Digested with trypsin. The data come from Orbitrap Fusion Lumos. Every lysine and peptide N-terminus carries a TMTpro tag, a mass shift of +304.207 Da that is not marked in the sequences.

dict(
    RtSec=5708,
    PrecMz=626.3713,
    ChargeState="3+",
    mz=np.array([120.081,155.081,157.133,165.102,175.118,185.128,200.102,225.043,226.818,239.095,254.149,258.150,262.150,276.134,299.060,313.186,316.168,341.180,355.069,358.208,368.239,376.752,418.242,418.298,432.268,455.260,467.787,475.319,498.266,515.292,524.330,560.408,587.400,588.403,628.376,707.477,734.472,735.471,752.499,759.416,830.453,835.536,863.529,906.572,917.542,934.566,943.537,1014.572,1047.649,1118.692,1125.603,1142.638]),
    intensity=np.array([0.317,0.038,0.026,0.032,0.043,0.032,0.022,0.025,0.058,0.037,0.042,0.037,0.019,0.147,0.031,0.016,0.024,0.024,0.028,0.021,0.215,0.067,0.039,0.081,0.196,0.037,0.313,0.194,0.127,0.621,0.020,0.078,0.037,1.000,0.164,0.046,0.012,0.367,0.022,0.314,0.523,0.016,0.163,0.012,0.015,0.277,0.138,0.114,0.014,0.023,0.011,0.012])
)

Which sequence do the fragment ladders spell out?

For precursor m/z 626.3713 and charge 3+: neutral mass 1876.092 Da.

y series read C-terminus first; origin at water plus a proton (19.018):
y1 175.118: +156.100 = R
y2 262.150: +87.032 = S
y? 418.242: +156.092 = a gap consistent with R, or G + V
y? 515.292: +97.050 = P
y? 628.376: +113.084 = L/I
y? 759.416: +131.040 = M
y? 830.453: +71.037 = A
y? 943.537: +113.084 = L/I
y? 1014.572: +71.035 = A
y? 1142.638: +128.066 = Q
Intact peptide (MH+) less the final y ion: 734.46 = a gap, not read here

b series from the N-terminal end, starting value H+ (1.007):
b1 418.298: +417.291 = L/I with the terminal +304.21
b2 475.319: +57.021 = G
b3 588.403: +113.084 = L/I
b4 735.471: +147.068 = F
b5 863.529: +128.058 = Q
b6 934.566: +71.037 = A
b7 1047.649: +113.083 = L/I
b8 1118.692: +71.043 = A

Reading, N- to C-terminus: LGLFQALAMLP[156.092]SR (unresolved stretches are given as masses). I and L are not distinguished.

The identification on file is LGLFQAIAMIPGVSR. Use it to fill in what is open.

156.092 Da is GV, whose residues add up to 156.090.
Calculated mass 1876.093 Da; observed 1876.092 Da.

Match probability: 0.99
Ion assignments:
y1+ +R: 175.118
y2+ +S: 262.150
y4+ +GV: 418.242
y5+ +P: 515.292
y5++: 258.150
y6+ +I: 628.376
y7+ +M: 759.416
y8+ +A: 830.453
y9+ +I: 943.537
y10+ +A: 1014.572
y11+ +Q: 1142.638
b1+ +L: 418.298
b2+ +G: 475.319
b3+ +L: 588.403
b4+ +F: 735.471
b5+ +Q: 863.529
b6+ +A: 934.566
b7+ +I: 1047.649
b8+ +A: 1118.692
y5-NH3+: 498.266
y11-NH3+: 1125.603
b6-NH3+: 917.542
a3+: 560.408
a4+: 707.477
a5+: 835.536
a6+: 906.572
internal PG: 155.081
internal AI-CO: 157.133
internal AI: 185.128
internal QA: 200.102
internal PGV: 254.149
internal FQ: 276.134
internal QAI: 313.186
internal IAM: 316.168
internal PGVS: 341.180
immonium F: 120.081